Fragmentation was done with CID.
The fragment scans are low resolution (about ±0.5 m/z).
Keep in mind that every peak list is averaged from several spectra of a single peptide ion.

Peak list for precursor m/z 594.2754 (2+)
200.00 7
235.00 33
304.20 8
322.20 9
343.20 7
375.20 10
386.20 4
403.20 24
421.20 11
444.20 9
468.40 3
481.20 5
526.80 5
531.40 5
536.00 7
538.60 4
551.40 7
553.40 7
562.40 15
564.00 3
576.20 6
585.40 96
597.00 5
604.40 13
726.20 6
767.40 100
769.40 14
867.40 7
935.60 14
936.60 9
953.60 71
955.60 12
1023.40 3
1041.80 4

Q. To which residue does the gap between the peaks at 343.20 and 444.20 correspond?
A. The gap equals 101.00 and corresponds to threonine (T), which has a residue mass of 101.05.

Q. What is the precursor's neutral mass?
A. Applying (m/z − 1.00728) × 2 yields 1186.536 Da.

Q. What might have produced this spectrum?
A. SM(+15.99)SVYC(+57.02)TPVK (confidence 0.99)

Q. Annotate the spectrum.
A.
mz,ion
767.40,y6
585.40,prec-H2O 2+
953.60,y8
235.00,b2
403.20,b4-H2O
935.60,y8-H2O
604.40,y5
421.20,b4
375.20,y6-H2O 2+
322.20,b3
444.20,y4
936.60,y8-H2O iso1
304.20,b3-H2O
343.20,y3
726.20,b6-H2O
468.40,y8-H2O 2+
1023.40,b9-H2O

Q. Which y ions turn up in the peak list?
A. y3, y4, y5, y6 and y8.

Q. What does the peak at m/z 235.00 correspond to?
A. The signal at m/z 235.00 is annotated b2: the first 2 residues (SM), charge 1+.